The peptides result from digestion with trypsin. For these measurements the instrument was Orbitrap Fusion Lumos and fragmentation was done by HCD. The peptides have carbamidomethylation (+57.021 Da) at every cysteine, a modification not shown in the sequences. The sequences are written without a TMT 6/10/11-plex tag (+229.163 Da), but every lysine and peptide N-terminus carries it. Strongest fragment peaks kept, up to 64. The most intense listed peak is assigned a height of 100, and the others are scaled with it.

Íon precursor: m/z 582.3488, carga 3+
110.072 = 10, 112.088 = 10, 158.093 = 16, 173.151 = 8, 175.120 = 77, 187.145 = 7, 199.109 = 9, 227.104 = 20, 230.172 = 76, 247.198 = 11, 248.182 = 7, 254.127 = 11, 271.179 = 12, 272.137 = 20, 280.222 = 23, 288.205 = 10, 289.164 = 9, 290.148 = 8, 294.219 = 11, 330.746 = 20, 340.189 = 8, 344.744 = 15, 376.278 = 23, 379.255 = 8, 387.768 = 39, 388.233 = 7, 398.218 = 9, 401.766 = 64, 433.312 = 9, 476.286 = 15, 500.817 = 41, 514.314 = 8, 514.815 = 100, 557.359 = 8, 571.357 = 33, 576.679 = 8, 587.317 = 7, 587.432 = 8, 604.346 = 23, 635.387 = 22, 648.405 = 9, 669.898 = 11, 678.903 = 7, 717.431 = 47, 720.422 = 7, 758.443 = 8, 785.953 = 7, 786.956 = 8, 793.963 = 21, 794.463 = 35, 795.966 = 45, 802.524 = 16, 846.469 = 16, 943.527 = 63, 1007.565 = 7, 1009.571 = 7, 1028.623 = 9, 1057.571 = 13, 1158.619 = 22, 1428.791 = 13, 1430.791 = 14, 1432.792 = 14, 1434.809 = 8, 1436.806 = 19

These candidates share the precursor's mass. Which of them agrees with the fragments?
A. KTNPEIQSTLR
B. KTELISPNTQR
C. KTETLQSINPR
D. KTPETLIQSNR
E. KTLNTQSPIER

Answer: A
Matches among the b and y ions: 19 for A, 7 for B, 7 for C, 8 for D and 7 for E.

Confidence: near certain
Marked peaks:
| m/z | ion |
|---|---|
| 175.120 | y1 |
| 288.205 | y2 |
| 476.286 | y4 |
| 604.346 | y5 |
| 717.431 | y6 |
| 846.469 | y7 |
| 943.527 | y8 |
| 1057.571 | y9 |
| 1158.619 | y10 |
| 587.432 | b1 |
| 294.219 | b1^2 |
| 344.744 | b2^2 |
| 802.524 | b3 |
| 401.766 | b3^2 |
| 1028.623 | b5 |
| 514.815 | b5^2 |
| 571.357 | b6^2 |
| 635.387 | b7^2 |
| 678.903 | b8^2 |
| 158.093 | y1-NH3 |
| 271.179 | y2-NH3 |
| 587.317 | y5-NH3 |
| 669.898 | b8-H2O^2 |
| 720.422 | b9-H2O^2 |
| 576.679 | precursor-NH3^3 |
| 199.109 | int PE-CO |
| 227.104 | int PE |
| 340.189 | int PEI |
| 112.088 | R-NH3 immonium |
| 230.172 | intact tag |